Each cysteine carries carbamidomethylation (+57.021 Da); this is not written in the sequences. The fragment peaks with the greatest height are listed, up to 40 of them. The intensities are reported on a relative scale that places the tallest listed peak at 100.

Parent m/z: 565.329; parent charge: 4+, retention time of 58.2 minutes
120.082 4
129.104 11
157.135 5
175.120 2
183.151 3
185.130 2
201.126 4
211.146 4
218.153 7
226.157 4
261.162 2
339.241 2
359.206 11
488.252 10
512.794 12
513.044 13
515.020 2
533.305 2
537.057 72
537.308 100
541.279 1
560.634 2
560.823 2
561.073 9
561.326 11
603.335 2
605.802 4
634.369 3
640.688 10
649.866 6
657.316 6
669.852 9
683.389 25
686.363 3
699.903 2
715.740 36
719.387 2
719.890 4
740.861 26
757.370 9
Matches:
* LPKPERGKMRVHKINNVNK: low
Neutral mass: 2257.287 Da
Peak assignments: [(183.151, "a2"), (211.146, "b2"), (339.241, "b3"), (512.794, "y17⁴⁺"), (513.044, "y17⁴⁺ isotope"), (533.305, "y9²⁺"), (537.057, "y18⁴⁺"), (537.308, "y18⁴⁺ isotope"), (560.823, "precursor-H2O⁴⁺"), (561.073, "precursor-NH3⁴⁺"), (561.326, "precursor-NH3⁴⁺ isotope"), (640.688, "y16³⁺"), (683.389, "y17³⁺"), (715.740, "y18³⁺")]

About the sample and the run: Source organism: Homo sapiens. The enzyme used for digestion was trypsin. MS/MS fragmentation: HCD.